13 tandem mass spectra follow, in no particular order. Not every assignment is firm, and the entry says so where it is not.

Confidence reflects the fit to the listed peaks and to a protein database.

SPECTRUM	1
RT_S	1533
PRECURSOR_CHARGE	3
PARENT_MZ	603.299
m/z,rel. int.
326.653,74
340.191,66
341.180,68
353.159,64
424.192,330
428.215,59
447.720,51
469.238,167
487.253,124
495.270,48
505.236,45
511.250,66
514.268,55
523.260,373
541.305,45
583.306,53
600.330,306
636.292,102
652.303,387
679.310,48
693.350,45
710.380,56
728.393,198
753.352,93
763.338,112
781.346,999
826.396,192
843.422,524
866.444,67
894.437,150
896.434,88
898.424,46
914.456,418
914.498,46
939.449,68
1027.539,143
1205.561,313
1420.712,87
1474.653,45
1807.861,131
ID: HSQAVEELADQLEQT[-18.0106]K
Certainty: 0.85
Elemental formula: C76H122N22O29
Calculated mass: 1806.8748 Da
Intensity explained: 81%
Backbone bonds with an ion: 10 of 15
Neutral mass: 1806.875 Da
Identified fragments:
326.653	b6(2+)
341.180	y3-17
353.159	b3
424.192	b4
428.215	int QAVE
447.720	b8(2+)
469.238	y4-18
487.253	y4
495.270	a5
514.268	y9(2+)
523.260	b5
583.306	y5-17
600.330	y5
652.303	b6
710.380	y6-18
728.393	y6
753.352	a7
763.338	b7-18
781.346	b7
826.396	y7-17
843.422	y7
894.437	b8
896.434	y8-18
914.456	y8
1027.539	y9

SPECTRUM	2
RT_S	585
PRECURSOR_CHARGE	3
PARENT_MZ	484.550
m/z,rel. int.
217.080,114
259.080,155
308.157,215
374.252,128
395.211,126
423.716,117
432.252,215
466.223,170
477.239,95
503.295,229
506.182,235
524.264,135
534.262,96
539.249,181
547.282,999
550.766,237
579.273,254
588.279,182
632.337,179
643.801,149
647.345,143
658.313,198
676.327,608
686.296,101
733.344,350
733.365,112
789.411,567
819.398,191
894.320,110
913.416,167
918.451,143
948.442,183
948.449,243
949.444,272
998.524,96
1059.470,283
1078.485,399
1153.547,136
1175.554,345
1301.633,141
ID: EM[+15.9949]E[+57.0215]AELEDERK
Certainty: 0.70
Neutral mass: 1450.628 Da
Identified fragments:
395.211	y6(2+)
432.252	y3
547.282	y4
579.273	y9-18(2+)
588.279	y9(2+)
658.313	y5-18
676.327	y5
789.411	y6
918.451	y7
1175.554	y9

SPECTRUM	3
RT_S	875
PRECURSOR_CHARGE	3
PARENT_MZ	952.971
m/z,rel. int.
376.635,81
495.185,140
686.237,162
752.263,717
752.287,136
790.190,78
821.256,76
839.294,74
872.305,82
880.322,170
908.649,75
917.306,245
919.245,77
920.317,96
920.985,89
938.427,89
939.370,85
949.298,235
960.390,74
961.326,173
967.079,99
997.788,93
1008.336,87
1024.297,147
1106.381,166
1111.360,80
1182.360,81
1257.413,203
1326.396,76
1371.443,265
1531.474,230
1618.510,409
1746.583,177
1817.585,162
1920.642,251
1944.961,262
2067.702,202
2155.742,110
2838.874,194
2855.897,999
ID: TGS[+79.9663]C[+57.0215]C[+57.0215]GSFSSQSC[+57.0215]GGGC[+57.0215]C[+57.0215]QPC[+57.0215]C[+57.0215]C[+57.0215]R
Certainty: 0.80
Next best: T[+79.9663]GSC[+57.0215]C[+57.0215]GSFSSQSC[+57.0215]GGGC[+57.0215]C[+57.0215]QPC[+57.0215]C[+57.0215]C[+57.0215]R, probability 0.15
The peaks do not settle the modification site.
Neutral mass: 2855.891 Da
Identified fragments for the leading candidate:
376.635	y5(2+)
495.185	y3
686.237	y11(2+)
752.263	y5
790.190	b7
839.294	b8-98
880.322	y6
917.306	y15(2+)
919.245	b8-18
920.317	p-98(3+)
1024.297	b9
1106.381	y19(2+)
1257.413	y9
1326.396	b12
1371.443	y11
1531.474	y12
1618.510	y13
1746.583	y14
1920.642	y16
2067.702	y17

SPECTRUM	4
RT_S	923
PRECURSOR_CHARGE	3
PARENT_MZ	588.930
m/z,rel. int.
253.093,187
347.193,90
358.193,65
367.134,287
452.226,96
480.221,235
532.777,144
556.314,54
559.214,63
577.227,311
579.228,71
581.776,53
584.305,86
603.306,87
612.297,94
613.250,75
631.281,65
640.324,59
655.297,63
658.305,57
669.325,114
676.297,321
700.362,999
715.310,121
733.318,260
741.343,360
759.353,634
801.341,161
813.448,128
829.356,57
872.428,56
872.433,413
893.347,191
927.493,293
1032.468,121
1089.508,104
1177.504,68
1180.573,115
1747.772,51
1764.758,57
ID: KM[+15.9949]EDGVGC[+57.0215]LET[-18.0106]AEEAK
Certainty: 0.25
Next best: KM[+15.9949]EDGVGC[+57.0215]LETAE[-18.0106]EAK, probability 0.15
The peaks do not settle the modification site.
Neutral mass: 1763.768 Da
Identified fragments for the leading candidate:
347.193	y3
559.214	b5-18
577.227	b5
612.297	y6-18
669.325	b7-64
676.297	b6
715.310	b7-18
733.318	b7
741.343	y7-18
759.353	y7
829.356	b8-64
872.433	y8
893.347	b8
1032.468	y9

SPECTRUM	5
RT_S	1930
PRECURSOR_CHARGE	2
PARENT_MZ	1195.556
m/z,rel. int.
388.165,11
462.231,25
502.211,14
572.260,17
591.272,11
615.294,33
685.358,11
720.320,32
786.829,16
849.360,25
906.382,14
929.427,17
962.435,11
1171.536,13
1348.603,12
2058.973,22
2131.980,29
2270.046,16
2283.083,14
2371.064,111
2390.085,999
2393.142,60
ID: MQQNIQE[+57.0215]LEEQLEEEESAR
Certainty: 0.40
Neutral mass: 2389.097 Da
Identified fragments:
388.165	b3
462.231	y4
502.211	b4
591.272	y5
615.294	b5
720.320	y6
849.360	y7
929.427	b7
962.435	y8
1171.536	b9
1348.603	y11
2390.085	p

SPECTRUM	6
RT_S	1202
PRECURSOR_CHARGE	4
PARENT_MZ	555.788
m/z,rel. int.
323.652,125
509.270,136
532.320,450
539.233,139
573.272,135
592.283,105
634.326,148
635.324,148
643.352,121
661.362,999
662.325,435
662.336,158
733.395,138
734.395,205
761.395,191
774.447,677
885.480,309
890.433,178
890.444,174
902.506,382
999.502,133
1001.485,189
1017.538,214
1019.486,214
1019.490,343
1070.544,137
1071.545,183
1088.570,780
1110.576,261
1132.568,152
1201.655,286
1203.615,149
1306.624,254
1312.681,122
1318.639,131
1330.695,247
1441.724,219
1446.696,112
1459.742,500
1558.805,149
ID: QKHSQAVE[-18.0106]ELADQLEQTKR
Certainty: 0.45
Next best: QKHSQAVEE[-18.0106]LADQLEQTKR, probability 0.20
The peaks do not settle the modification site.
Neutral mass: 2219.123 Da
Identified fragments for the leading candidate:
509.270	y8(2+)
532.320	y4
592.283	b5-17
643.352	y5-18
661.362	y5
662.336	b6-18
774.447	y6
885.480	y7-17
890.444	b8
902.506	y7
1001.485	b9-18
1017.538	y8
1019.490	b9
1071.545	y9-17
1088.570	y9
1110.576	p(2+)
1132.568	b10
1201.655	y10
1203.615	b11
1312.681	y11-18
1318.639	b12
1330.695	y11
1441.724	y12
1446.696	b13

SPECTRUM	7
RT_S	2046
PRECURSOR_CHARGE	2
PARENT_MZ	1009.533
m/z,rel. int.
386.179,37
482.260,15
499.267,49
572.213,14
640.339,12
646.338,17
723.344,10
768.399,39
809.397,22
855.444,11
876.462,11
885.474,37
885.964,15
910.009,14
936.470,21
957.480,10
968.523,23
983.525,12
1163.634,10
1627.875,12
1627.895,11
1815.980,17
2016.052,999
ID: TFHIFYQLLSGAGEH[+57.0215]LK
Certainty: 0.55
Next best: TFHIFYQLLSGAGE[+57.0215]HLK, probability 0.20
The peaks do not settle the modification site.
Neutral mass: 2017.051 Da
Identified fragments for the leading candidate:
386.179	b3
499.267	b4
640.339	y5
646.338	b5
768.399	y7
809.397	b6
855.444	y8
876.462	y15-18(2+)
885.474	y15(2+)
936.470	b16(2+)
968.523	y9
1163.634	b9

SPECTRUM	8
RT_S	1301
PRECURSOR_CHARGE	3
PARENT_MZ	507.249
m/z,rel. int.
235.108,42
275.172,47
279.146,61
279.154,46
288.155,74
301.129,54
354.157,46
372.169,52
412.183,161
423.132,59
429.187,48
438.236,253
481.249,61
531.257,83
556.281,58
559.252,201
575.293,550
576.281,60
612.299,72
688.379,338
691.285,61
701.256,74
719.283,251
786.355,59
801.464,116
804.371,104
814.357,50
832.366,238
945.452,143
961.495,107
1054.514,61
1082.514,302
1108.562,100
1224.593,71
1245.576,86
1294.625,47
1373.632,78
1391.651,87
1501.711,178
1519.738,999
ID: D[-18.0106]KADFC[+57.0215]IIHYAGK
Certainty: 0.90
Elemental formula: C69H102N18O19S
Calculated mass: 1518.7289 Da
Intensity explained: 88%
Backbone bonds with an ion: 10 of 12
Neutral mass: 1518.725 Da
Identified fragments:
235.108	int YA
275.172	y3
279.146	b3-18
288.155	y5(2+)
301.129	int HY
372.169	int HYA
412.183	b4
423.132	int DFC[+57.0215]
429.187	int HYAG
438.236	y4
481.249	y8(2+)
531.257	a5
559.252	b5
575.293	y5
612.299	y10(2+)
688.379	y6
691.285	a6
719.283	b6
801.464	y7
804.371	a7
814.357	b7-18
832.366	b7
945.452	b8
961.495	y8
1054.514	a9
1082.514	b9
1108.562	y9
1245.576	b10
1294.625	y11
1373.632	b12
1519.738	p

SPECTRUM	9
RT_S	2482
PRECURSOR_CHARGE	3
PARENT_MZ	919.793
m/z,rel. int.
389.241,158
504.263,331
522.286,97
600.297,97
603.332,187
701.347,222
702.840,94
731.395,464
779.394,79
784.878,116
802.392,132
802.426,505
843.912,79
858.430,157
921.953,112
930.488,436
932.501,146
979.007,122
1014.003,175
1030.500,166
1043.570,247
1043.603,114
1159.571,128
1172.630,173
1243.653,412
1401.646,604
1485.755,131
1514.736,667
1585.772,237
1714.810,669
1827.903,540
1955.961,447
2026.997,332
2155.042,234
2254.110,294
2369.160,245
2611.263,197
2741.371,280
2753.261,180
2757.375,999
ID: K[+57.0215]LDGETTDLQDQIAELQAQVDELK
Certainty: 0.30
Next best: KLDGE[+57.0215]TTDLQDQIAELQAQVDELK, probability 0.20; KLD[+57.0215]GETTDLQDQIAELQAQVDELK, probability 0.15; [+57.0215]-KLDGETTDLQDQIAELQAQVDELK, probability 0.05
The peaks do not settle the modification site.
Neutral mass: 2756.357 Da
Identified fragments for the leading candidate:
389.241	y3
504.263	y4
522.286	y9(2+)
600.297	b5
603.332	y5
701.347	b6
731.395	y6
784.878	b14-17(2+)
802.392	b7
802.426	y7
930.488	y8
1014.003	b18(2+)
1030.500	b9
1043.570	y9
1172.630	y10
1243.653	y11
1401.646	b12
1514.736	b13
1585.772	b14
1714.810	b15
1827.903	b16
1955.961	b17
2026.997	b18
2155.042	b19
2254.110	b20
2369.160	b21
2611.263	b23
2757.375	p

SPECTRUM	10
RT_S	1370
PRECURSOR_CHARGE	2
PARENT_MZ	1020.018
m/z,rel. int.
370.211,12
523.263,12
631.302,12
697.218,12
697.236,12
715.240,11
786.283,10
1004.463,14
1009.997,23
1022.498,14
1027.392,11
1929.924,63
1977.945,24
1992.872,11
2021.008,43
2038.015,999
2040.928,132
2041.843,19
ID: HSQAVEE[+57.0215]LADQLEQTKR
Certainty: 0.15
Next best: HSQAVE[+57.0215]ELADQLEQTKR, probability 0.15
The peaks do not settle the modification site.
Neutral mass: 2038.021 Da
Identified fragments for the leading candidate:
523.263	b5
1004.463	b9-18
1022.498	b9

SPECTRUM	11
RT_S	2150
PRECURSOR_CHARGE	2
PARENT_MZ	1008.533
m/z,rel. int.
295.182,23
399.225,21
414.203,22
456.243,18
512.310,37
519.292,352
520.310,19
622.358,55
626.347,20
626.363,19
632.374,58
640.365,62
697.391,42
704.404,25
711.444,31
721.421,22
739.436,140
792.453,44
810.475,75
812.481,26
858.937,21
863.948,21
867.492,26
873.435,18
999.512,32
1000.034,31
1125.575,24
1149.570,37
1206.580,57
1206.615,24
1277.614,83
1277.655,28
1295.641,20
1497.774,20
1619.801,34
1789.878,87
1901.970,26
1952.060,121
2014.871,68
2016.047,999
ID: IIGLDQVAGM[+15.9949]SET[-18.0106]ALPGAFK
Certainty: 0.15
Next best: IIGLDQVAGM[+15.9949]S[-18.0106]ETALPGAFK, probability 0.15; IIGLDQVAGM[+15.9949]SE[-18.0106]TALPGAFK, probability 0.10
The peaks do not settle the modification site.
Neutral mass: 2015.051 Da
Identified fragments for the leading candidate:
399.225	int IGLD
456.243	int LDQV
512.310	b5
519.292	y5
622.358	b6-18
632.374	y6
640.365	b6
711.444	a7
721.421	b7-18
739.436	b7
792.453	b8-18
810.475	b8
867.492	b9
999.512	p-18(2+)
1149.570	y11
1206.580	y12
1277.614	y13
1295.641	b13-18
1497.774	b15
1619.801	y16
1789.878	y18
2016.047	p

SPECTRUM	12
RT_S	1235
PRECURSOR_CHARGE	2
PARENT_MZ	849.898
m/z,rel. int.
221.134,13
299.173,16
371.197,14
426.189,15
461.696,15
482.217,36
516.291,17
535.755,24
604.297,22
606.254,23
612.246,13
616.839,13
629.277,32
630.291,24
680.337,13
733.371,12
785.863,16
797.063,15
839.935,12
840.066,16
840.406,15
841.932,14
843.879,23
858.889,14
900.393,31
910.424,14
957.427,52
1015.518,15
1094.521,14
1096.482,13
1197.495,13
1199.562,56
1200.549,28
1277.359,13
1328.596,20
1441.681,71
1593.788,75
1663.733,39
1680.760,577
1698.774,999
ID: unknown
Neutral mass: 1697.781 Da

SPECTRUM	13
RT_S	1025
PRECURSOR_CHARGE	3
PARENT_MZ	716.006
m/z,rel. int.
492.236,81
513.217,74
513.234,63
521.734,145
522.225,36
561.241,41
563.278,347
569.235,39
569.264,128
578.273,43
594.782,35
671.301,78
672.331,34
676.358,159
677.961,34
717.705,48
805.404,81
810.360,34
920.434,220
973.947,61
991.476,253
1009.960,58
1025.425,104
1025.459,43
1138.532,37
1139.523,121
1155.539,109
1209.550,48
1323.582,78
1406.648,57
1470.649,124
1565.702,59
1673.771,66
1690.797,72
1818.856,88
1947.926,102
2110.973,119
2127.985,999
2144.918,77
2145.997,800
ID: QAQQE[+57.0215]RDELADEIANSSGK
Certainty: 0.25
Next best: QAQQERDE[+57.0215]LADEIANSSGK, probability 0.25; QAQQERD[+57.0215]ELADEIANSSGK, probability 0.15; [+57.0215]-QAQQERDELADEIANSSGK, probability 0.05
The peaks do not settle the modification site.
Neutral mass: 2144.996 Da
Identified fragments for the leading candidate:
492.236	y5
513.217	b8-17(2+)
521.734	b8(2+)
563.278	y6
569.264	b9-18(2+)
578.273	b9(2+)
671.301	b11(2+)
676.358	y7
805.404	y8
920.434	y9
973.947	y17(2+)
991.476	y10
1025.425	b8-17
1138.532	b9-17
1155.539	b9
1209.550	b10-17
1323.582	b11-18
1470.649	b12
1565.702	b13-18
1673.771	y15-17
1690.797	y15
1818.856	y16
2145.997	p

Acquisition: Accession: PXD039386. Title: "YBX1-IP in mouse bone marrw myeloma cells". Sampled organism(s): Mus musculus. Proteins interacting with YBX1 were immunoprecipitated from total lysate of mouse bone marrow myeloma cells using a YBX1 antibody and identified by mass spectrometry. Conditions of this sample: material: bone marrow myeloma cells; treatment: immunoprecipitation with anti-YBX1 antibody; extract: YBX1 immunoprecipitate, in-gel trypsin digest. Digestion was done with trypsin. MS instrument: Q Exactive HF | fragmentation: CID.